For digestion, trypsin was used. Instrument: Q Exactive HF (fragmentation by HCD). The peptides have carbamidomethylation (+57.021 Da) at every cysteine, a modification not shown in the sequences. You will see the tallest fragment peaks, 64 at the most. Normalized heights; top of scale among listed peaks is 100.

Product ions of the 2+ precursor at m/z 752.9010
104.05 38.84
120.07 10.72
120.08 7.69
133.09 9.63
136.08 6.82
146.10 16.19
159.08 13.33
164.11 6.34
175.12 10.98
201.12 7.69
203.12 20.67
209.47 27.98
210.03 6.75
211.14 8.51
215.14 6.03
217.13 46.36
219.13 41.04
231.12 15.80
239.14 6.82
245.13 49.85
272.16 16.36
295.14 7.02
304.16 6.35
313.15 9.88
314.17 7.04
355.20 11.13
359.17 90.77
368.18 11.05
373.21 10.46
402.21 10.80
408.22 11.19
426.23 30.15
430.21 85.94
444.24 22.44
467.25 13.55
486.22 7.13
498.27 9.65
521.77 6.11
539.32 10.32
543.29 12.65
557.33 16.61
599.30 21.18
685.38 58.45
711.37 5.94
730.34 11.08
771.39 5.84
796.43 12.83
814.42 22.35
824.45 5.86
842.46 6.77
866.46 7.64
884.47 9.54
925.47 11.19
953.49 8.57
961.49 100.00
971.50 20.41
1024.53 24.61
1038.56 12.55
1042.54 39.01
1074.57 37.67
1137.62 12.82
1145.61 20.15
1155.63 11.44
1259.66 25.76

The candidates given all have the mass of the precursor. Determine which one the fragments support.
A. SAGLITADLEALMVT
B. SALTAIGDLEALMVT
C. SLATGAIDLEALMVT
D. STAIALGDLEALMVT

B
b and y ions that find a matching peak: 7 for A, 11 for B, 9 for C and 9 for D.

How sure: very high, 99%
Fragment matches: 104.05 is imm. M | 120.07 is y1 | 159.08 is b2 | 201.12 is y2-H2O | 219.13 is y2 | 272.16 is b3 | 314.17 is LEA internal | 355.20 is b4-H2O | 373.21 is b4 | 426.23 is b5-H2O | 444.24 is b5 | 539.32 is b6-H2O | 557.33 is b6 | 711.37 is b8-H2O | 824.45 is b9-H2O | 842.46 is b9 | 953.49 is b10-H2O | 971.50 is b10 | 1024.53 is b11-H2O | 1042.54 is b11 | 1137.62 is b12-H2O | 1155.63 is b12